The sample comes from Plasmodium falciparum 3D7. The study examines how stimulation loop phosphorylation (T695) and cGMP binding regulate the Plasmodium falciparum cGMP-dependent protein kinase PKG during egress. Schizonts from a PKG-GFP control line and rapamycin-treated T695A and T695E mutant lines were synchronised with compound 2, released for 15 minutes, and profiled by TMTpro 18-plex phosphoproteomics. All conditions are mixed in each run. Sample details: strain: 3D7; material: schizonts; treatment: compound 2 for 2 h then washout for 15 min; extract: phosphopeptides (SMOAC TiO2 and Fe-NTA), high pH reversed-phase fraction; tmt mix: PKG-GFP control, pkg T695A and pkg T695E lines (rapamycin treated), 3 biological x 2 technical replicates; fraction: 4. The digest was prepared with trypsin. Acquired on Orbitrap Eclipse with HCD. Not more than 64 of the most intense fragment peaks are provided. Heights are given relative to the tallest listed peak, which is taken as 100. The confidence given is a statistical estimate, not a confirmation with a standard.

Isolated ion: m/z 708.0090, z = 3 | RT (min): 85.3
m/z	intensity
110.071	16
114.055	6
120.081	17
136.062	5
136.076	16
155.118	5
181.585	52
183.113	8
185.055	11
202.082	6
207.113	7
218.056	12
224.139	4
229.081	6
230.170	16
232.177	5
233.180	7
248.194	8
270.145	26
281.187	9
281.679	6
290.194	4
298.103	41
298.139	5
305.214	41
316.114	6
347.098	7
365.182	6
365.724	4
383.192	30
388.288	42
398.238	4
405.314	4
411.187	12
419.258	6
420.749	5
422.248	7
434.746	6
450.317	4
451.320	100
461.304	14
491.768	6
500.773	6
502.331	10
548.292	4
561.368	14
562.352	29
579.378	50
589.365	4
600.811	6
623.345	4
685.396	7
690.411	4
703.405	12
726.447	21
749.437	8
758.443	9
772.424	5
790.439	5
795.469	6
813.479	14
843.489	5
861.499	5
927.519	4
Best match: [Acetyl]-ADS[Phospho]IK[TMTpro]S[Phospho]SNSFQK[TMTpro]
Reliability: uncertain, 45%
Close rivals: [Acetyl]-ADS[Phospho]IK[TMTpro]SS[Phospho]NSFQK[TMTpro] [uncertain, 40%]; [Acetyl]-ADSIK[TMTpro]S[Phospho]S[Phospho]NSFQK[TMTpro] [outside chance, 10%]
Protein match: Inner membrane complex protein 1c, putative (PF3D7_1003600, Q8IK01) | Neutral mass: 2121.005 Da
Explained peaks under the best match:
ion	m/z
y1	451.320
y2	579.378
tag ion	305.214
b3-H3PO4	298.103
y2-NH3	562.352
y3	726.447
imm F	120.081
y2-H2O	561.368
y4	813.479
b4-H3PO4	411.187
y8-H3PO4++	758.443
b5-H3PO4++	422.248
b1	114.055
y2-NH3++	281.679
int. SN	202.082
b2	229.081
y4-H2O	795.469
b5-H3PO4	843.489
y5	927.519
y2++	290.194
y4-H2O++	398.238